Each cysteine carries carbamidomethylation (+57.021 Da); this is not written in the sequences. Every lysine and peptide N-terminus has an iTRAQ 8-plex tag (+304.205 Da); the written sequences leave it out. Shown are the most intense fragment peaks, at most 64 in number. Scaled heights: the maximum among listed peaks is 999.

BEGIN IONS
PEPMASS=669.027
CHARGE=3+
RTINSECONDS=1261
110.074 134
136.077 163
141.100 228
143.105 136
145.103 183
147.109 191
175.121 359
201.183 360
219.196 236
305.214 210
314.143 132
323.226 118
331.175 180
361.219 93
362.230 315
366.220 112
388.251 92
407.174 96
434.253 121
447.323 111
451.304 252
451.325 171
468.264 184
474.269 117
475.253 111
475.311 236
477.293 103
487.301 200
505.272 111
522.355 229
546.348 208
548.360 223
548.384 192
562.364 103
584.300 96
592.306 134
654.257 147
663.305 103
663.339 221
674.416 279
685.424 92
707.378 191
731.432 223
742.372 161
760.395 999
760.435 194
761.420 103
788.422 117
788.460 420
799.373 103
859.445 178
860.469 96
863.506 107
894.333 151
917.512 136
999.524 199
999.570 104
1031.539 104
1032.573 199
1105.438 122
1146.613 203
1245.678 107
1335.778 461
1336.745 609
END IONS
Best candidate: GLAQGGPGGFVPASSGVSR
Match probability: 0.99
Mods: only the fixed ones; Molecular formula: C80[13C]7H141N26[15N]O27; Theoretical neutral mass: 2004.0695 Da; Explained intensity: 37%; Cleavages seen: 14 of 18; Protein: Protein transport protein SEC23 (Ahy_B04g069089, A0A444ZBL4); Position in protein: 223-241; Protein's organism: Arachis hypogaea
Explained peaks: 175.121: y1+; 361.219: y3+; 505.272: y5+; 592.306: y6+; 663.339: y7+; 760.395: y8+; 362.230: b1+; 475.311: b2+; 546.348: b3+; 674.416: b4+; 731.432: b5+; 788.460: b6+; 999.570: b9+; 1146.613: b10+; 1245.678: b11+; 742.372: y8-H2O+; 447.323: a2+; 314.143: AQGG internal; 305.214: whole tag

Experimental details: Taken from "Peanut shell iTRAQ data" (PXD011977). The sample under study is from Arachis hypogaea. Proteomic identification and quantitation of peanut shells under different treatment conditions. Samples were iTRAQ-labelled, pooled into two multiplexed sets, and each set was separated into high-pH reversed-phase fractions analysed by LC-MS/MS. Sample details: run type: fraction series; material: shell; extract: high-pH reversed-phase peptide fraction; itraq channels: mixed treatment conditions. Digestion was done with trypsin. The peptides were measured on TripleTOF 5600.